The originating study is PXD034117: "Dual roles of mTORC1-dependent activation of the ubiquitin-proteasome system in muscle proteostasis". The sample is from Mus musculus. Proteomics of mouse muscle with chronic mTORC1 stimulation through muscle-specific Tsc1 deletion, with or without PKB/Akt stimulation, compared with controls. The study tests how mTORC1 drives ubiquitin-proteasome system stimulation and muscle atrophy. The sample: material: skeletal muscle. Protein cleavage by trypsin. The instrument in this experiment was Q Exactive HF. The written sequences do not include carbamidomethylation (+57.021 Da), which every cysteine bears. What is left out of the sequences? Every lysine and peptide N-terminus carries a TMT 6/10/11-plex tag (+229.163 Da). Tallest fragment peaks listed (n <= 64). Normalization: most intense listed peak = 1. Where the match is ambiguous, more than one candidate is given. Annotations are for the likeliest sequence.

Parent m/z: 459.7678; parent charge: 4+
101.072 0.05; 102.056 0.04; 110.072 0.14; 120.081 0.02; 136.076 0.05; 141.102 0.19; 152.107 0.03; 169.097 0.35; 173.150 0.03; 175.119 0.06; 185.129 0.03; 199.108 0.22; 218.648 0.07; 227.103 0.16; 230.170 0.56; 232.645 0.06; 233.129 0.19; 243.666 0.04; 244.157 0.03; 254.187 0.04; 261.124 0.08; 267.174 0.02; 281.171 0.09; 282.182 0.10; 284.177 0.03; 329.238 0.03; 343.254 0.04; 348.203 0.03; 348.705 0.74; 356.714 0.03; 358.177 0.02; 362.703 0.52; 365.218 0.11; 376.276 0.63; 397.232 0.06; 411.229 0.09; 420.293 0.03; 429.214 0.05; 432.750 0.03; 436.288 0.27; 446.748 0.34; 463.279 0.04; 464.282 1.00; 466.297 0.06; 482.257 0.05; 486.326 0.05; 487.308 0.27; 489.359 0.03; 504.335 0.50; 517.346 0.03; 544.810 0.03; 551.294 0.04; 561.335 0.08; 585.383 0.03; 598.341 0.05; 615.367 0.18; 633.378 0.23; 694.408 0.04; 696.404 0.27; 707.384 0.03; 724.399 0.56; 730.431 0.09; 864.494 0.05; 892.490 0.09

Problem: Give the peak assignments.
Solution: y1 = 376.28 | y2 = 504.34 | y3 = 633.38 | y4 = 730.43 | b2 = 464.28 | b2 2+ = 232.65 | b3 = 561.34 | b3 2+ = 281.17 | b4 = 724.40 | b4 2+ = 362.70 | b5 2+ = 411.23 | b6 = 892.49 | b6 2+ = 446.75 | y2-H2O = 486.33 | y2-NH3 = 487.31 | y2-NH3 2+ = 244.16 | y3-H2O = 615.37 | y4-H2O 2+ = 356.71 | b8-H2O 2+ = 544.81 | a2 = 436.29 | a4 = 696.40 | a6 = 864.49 | int PA-CO = 141.10 | int PA = 169.10 | int AL = 185.13 | int TP = 199.11 | int PE = 227.10 | int PY-CO = 233.13 | int PY = 261.12 | int PAL = 282.18 | int PYP = 358.18 | int PYPA = 429.21 | Q immonium = 101.07 | E immonium = 102.06 | H immonium = 110.07 | Y immonium = 136.08 | whole tag = 230.17

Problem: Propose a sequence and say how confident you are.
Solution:
  PHPYPALTPEQK, 99%

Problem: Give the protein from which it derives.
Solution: Fructose-bisphosphate aldolase A (Aldoa, P05064), residues 2 to 13.

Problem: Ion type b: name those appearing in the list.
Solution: b2, b3, b4, b5 and b6.

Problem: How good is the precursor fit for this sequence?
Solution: Calculated m/z: 459.7660; error: +4.0 ppm.